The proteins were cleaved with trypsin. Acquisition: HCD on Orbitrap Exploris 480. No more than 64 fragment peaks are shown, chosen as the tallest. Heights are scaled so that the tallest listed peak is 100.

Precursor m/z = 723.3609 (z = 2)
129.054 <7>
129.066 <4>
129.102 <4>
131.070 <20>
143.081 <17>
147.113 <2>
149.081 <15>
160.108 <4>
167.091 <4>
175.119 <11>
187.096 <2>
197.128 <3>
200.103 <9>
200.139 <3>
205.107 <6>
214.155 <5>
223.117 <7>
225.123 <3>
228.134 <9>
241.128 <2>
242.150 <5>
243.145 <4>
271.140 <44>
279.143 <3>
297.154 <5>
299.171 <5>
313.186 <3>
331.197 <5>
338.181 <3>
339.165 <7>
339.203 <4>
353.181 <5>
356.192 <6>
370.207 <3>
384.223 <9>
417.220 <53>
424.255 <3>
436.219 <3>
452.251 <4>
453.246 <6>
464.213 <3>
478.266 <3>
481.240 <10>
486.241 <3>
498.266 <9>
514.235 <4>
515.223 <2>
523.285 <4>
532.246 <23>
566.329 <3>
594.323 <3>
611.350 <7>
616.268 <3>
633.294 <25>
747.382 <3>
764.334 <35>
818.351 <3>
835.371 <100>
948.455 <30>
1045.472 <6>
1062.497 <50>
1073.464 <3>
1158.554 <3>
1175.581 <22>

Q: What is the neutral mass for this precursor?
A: Take the m/z, subtract 1.00728, multiply what remains by 2, and you get 1444.707 Da.

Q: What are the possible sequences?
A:
#1 AAQLNIAMTN[Deamidated]GNAR (secure, 99%)

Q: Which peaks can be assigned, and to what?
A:
- y8, 835.37
- y4, 417.22
- y10, 1062.50
- b3, 271.14
- y7, 764.33
- y9, 948.46
- y6, 633.29
- y5, 532.25
- y11, 1175.58
- b2, 143.08
- y1, 175.12
- b5-NH3, 481.24
- int LN, 228.13
- b5, 498.27
- int AQ, 200.10
- b4, 384.22
- b6, 611.35
- int QLN, 356.19
- y10-NH3, 1045.47
- int QL-CO, 214.16
- int QL, 242.15
- int NIA, 299.17
- a3, 243.15
- b6-NH3, 594.32
- int AQL, 313.19
- y6-NH3, 616.27
- y11-NH3, 1158.55
- y8-NH3, 818.35
- int LN-CO, 200.14
- y5-NH3, 515.22

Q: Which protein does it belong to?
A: Ribosomal protein L32e (AXG93_4875s1540, A0A176WNJ9), residues 113 to 126.

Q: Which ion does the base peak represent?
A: The peak at m/z 835.371 belongs to y8, i.e. the last 8 residues (AMTNGNAR), charge 1+.